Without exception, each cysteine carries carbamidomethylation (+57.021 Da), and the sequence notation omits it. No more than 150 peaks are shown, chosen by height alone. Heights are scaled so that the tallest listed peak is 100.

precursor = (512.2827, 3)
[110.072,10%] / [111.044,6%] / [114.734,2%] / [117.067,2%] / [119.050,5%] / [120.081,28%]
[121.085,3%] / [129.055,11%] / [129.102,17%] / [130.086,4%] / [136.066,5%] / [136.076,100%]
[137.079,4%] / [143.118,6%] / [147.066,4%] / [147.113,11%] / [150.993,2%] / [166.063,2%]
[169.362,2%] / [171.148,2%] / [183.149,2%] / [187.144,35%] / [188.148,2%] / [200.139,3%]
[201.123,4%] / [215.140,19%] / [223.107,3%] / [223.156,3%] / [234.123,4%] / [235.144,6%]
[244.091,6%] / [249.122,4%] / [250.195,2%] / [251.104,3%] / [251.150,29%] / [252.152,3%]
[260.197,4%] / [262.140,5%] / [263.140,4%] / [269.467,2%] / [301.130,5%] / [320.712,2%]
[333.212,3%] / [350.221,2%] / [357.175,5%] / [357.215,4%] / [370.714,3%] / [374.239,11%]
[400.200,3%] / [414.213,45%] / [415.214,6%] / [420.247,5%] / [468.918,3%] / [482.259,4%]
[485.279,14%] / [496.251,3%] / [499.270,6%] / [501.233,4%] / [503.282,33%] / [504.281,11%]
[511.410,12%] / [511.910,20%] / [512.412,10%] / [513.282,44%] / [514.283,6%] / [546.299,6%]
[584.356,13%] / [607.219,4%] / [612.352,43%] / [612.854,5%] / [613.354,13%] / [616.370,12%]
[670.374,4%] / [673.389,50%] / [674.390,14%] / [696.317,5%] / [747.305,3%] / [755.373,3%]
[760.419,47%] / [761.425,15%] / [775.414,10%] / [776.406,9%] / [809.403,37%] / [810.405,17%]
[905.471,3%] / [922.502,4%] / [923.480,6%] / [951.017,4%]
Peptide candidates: {"LHYVVYSGLENIK": "almost certain, 99%"}
Modifications: none; Chemical formula: C72H111N17O20; Calculated monoisotopic mass: 1533.8191 Da; Error: +4.6 ppm; Explained intensity: 58%; Bond coverage: 10 of 12; Protein: NmrA-like family domain-containing protein 1 (NMRAL1, Q9HBL8); Location: 106-118; Protein's organism: Homo sapiens; Neutral mass: 1533.826 Da; Stretches of unproven order: L1-H2
Peak annotations:
- 136.076: immonium Y
- 673.389: y(6)+
- 760.419: y(7)+
- 414.213: b(3)+
- 612.352: b(5)+
- 503.282: y(4)+
- 251.150: b(2)+
- 129.102: y(1)-H2O+
- 761.425: y(7)+ isotope
- 674.390: y(6)+ isotope
- 613.354: b(5)+ isotope
- 584.356: a(5)+
- 616.370: y(5)+
- 147.113: y(1)+
- 374.239: y(3)+
- 504.281: y(4)+ isotope
- 110.072: immonium H
- 775.414: b(6)+
- 244.091: internal EN
- 415.214: b(3)+ isotope
- 923.480: y(8)+
- 499.270: internal HYVV
- 235.144: internal YV-CO
- 357.175: internal LEN
- 301.130: internal HY
- 137.079: immonium Y isotope
- 130.086: y(1)-NH3+
- 260.197: y(2)+
- 263.140: internal YV
- 357.215: y(3)-NH3+
- 905.471: y(8)-H2O+
- 251.104: internal YS
- 223.156: a(2)+
- 400.200: internal HYV
- 252.152: b(2)+ isotope
- 223.107: internal YS-CO

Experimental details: Sample from Homo sapiens. Fragmentation method: HCD.